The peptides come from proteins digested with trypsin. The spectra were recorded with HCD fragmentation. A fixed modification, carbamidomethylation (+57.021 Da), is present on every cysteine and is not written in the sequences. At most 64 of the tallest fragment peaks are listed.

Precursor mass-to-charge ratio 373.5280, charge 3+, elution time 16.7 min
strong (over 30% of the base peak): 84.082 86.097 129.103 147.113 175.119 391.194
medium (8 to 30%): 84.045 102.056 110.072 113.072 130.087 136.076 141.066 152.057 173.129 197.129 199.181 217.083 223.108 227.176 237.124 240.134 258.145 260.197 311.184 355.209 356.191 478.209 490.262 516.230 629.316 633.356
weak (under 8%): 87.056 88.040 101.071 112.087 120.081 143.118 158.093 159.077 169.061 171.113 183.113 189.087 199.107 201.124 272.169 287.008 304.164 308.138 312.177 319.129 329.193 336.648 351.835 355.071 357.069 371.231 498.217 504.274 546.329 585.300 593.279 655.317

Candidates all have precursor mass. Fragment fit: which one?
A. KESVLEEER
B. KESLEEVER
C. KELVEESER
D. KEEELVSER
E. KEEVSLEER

D, KEEELVSER. b and y ions matched in the spectrum: 3 for A, 3 for B, 5 for C, 7 for D and 3 for E.

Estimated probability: 0.99
Ions assigned: 175.119 -> y1 | 304.164 -> y2 | 391.194 -> y3 | 490.262 -> y4 | 258.145 -> b2 | 516.230 -> b4 | 629.316 -> b5 | 158.093 -> y1-NH3 | 237.124 -> y4-NH3++ | 240.134 -> b2-H2O | 498.217 -> b4-H2O | 84.045 -> imm E-H2O | 84.082 -> imm K-NH3 | 86.097 -> imm L/I | 102.056 -> imm E | 112.087 -> imm R-NH3